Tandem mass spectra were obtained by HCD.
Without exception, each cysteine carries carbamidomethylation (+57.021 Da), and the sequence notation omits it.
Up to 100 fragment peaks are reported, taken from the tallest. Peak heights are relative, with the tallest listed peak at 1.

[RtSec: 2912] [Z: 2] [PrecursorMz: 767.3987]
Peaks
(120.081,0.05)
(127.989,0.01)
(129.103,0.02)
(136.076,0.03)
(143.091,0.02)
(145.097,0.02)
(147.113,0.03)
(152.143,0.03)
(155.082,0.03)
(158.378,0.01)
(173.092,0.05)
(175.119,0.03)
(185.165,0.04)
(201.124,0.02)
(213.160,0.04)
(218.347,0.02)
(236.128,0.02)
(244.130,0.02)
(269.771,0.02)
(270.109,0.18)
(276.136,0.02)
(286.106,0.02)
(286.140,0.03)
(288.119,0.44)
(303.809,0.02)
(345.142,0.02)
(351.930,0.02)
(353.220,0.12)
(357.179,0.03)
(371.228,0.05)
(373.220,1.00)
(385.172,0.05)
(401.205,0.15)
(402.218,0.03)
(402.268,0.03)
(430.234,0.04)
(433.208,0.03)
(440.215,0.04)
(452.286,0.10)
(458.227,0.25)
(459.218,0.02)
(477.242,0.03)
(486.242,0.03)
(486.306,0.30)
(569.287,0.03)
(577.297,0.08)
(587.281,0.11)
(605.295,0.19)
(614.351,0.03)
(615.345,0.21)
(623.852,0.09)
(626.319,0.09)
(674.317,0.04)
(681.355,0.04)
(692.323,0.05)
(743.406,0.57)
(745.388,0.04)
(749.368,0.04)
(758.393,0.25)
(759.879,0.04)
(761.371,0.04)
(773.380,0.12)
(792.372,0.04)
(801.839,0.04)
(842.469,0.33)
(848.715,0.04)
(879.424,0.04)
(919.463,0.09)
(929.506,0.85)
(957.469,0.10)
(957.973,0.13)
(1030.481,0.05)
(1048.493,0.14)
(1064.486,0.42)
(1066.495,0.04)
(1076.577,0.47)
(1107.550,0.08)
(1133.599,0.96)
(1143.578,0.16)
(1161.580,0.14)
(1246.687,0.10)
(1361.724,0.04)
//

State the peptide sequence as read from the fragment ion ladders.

Neutral mass 1532.783 Da (precursor m/z 767.3987, 2+).

Beginning at water plus a proton (19.018), read the y ions from the C-terminus:
y1 175.119: +156.101 = R
y3 373.220: +198.101 = a gap consistent with P + T
y4 486.306: +113.086 = L/I
y5 615.345: +129.039 = E
y6 743.406: +128.061 = Q
y7 842.469: +99.063 = V
y8 929.506: +87.037 = S
y9 1076.577: +147.071 = F
y10 1133.599: +57.022 = G
y11 1246.687: +113.088 = L/I
y12 1361.724: +115.037 = D
Gap between the last y ion and the whole peptide (MH+): 172.07 = a gap consistent with A + T, or D + G

We read the b series from the N-terminus, starting from a proton (1.007):
b2 173.092: +172.085 = a gap consistent with A + T
b3 288.119: +115.027 = D
b4 401.205: +113.086 = L/I
b5 458.227: +57.022 = G
b6 605.295: +147.068 = F
b7 692.323: +87.028 = S
b9 919.463: +227.140 = a gap consistent with A + R, or L/I + N, or Q + V
b10 1048.493: +129.030 = E
b11 1161.580: +113.087 = L/I
Delta mass, final b ion to full peptide (MH+ minus water): 354.20 = unidentified residues

Together the steps give [gap 172.085]DLGFSVQEL[gap 198.101]R, with each open stretch written as its mass. Leu and Ile weigh the same, so both are written L.

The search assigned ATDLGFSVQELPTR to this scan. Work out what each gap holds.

Gap 172.085 -> AT (172.085)
Gap 198.101 -> PT (198.100)
Its calculated mass is 1532.783 Da, and the precursor gives 1532.783.

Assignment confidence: 0.99
Annotated peaks: 175.12 y1, 373.22 y3, 486.31 y4, 615.35 y5, 743.41 y6, 842.47 y7, 929.51 y8, 1076.58 y9, 1133.60 y10, 1246.69 y11, 623.85 y11++, 1361.72 y12, 681.36 y12++, 173.09 b2, 288.12 b3, 401.21 b4, 458.23 b5, 605.30 b6, 692.32 b7, 919.46 b9, 1048.49 b10, 1161.58 b11, 155.08 b2-H2O, 270.11 b3-H2O, 440.22 b5-H2O, 587.28 b6-H2O, 674.32 b7-H2O, 773.38 b8-H2O, 1030.48 b10-H2O, 1143.58 b11-H2O, 145.10 a2, 430.23 a5, 577.30 a6, 758.39 parent-H2O++, 286.14 int. DLG, 357.18 int. VQE, 433.21 int. DLGF, 120.08 immonium F